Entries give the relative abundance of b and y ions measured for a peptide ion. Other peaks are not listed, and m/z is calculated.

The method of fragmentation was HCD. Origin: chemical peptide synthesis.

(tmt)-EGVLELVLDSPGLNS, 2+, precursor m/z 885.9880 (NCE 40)
220.093 (I=7) "y(2)"
333.177 (I=1) "y(3)"
359.213 (I=10) "b(1)"
416.234 (I=13) "b(2)"
487.251 (I=16) "y(5)"
515.303 (I=37) "b(3)"
574.283 (I=2) "y(6)"
628.387 (I=30) "b(4)"
757.429 (I=100) "b(5)"
870.513 (I=67) "b(6)"
969.582 (I=29) "b(7)"
1082.666 (I=5) "b(8)"
1197.693 (I=10) "b(9)"
1284.725 (I=2) "b(10)"

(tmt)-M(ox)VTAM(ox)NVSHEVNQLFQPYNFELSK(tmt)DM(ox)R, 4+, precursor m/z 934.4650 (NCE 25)
322.154 (I=67) "y(2)"
681.323 (I=67) "b(10)++"
730.857 (I=67) "b(11)++"
822.916 (I=33) "y(11)++"
851.908 (I=33) "b(13)++"
908.450 (I=67) "b(14)++"
960.480 (I=67) "y(13)++"
1017.022 (I=33) "y(14)++"
1138.073 (I=67) "y(16)++"
1138.568 (I=100) "b(25)+++"
1187.607 (I=33) "y(17)++"

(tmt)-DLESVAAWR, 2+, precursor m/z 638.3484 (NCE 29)
175.119 (I=100) "y(1)"
345.197 (I=63) "b(1)"
361.198 (I=7) "y(2)"
432.235 (I=7) "y(3)"
458.281 (I=20) "b(2)"
503.272 (I=9) "y(4)"
587.324 (I=37) "b(3)"
602.341 (I=11) "y(5)"
674.356 (I=29) "b(4)"
689.373 (I=40) "y(6)"
773.424 (I=35) "b(5)"
818.416 (I=18) "y(7)"
844.461 (I=54) "b(6)"
915.498 (I=88) "b(7)"
931.500 (I=46) "y(8)"
1101.578 (I=15) "b(8)"

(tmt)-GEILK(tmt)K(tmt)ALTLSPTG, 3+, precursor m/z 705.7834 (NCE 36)
177.087 (I=17) "y(2)"
274.140 (I=100) "y(3)"
287.192 (I=4) "b(1)"
361.172 (I=20) "y(4)"
416.234 (I=9) "b(2)"
500.334 (I=4) "b(5)++"
529.318 (I=6) "b(3)"
642.402 (I=4) "b(4)"
678.963 (I=13) "b(6)++"
714.481 (I=24) "b(7)++"
771.023 (I=31) "b(8)++"
821.547 (I=48) "b(9)++"
878.089 (I=35) "b(10)++"
921.605 (I=61) "b(11)++"